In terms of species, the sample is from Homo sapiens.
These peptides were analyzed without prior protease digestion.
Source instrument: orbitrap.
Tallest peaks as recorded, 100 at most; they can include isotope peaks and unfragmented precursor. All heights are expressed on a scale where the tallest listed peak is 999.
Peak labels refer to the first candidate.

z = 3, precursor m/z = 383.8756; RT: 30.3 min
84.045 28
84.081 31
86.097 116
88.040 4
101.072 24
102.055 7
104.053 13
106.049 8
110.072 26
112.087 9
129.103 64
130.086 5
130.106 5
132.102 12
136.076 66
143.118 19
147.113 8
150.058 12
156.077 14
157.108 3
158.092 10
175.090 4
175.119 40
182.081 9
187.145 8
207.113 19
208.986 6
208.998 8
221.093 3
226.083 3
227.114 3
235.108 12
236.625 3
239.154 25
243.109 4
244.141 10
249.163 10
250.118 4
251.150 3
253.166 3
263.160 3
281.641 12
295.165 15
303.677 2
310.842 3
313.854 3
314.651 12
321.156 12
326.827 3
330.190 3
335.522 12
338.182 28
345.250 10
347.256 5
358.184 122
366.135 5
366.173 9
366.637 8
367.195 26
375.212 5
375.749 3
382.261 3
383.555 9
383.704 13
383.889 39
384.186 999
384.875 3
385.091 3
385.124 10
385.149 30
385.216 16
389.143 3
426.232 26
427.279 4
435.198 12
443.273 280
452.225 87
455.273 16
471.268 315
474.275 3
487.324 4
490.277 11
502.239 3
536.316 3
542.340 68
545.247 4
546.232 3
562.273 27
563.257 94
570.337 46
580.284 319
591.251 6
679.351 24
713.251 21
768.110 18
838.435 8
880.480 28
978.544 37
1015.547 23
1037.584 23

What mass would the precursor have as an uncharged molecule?
Subtract 1.00728 from the m/z and multiply the result by 3: 1148.605 Da.

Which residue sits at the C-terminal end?
Arginine, R.

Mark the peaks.
84.05 = Imm-Q-NH3, 86.10 = Imm-L/I, 101.07 = Imm-Q, 112.09 = Imm-R-NH3, 136.08 = Imm-Y, 157.11 = y1-H2O, 158.09 = y1-NH3, 175.12 = y1, 227.11 = b2-NH3, 243.11 = int(QN), 244.14 = b2, 321.16 = y2-NH3, 330.19 = a3, 338.18 = y2, 358.18 = b3, 435.20 = y3-NH3, 443.27 = a4, 452.23 = y3, 471.27 = b4, 542.34 = a5, 562.27 = y4-H2O, 563.26 = y4-NH3, 570.34 = b5, 580.28 = y4, 679.35 = y5

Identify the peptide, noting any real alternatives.
1) SRNIVQNYR	99%

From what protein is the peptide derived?
Sideroflexin-3 (SFXN3, Q9BWM7), residues 46 to 54.

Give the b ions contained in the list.
b2, b3, b4 and b5.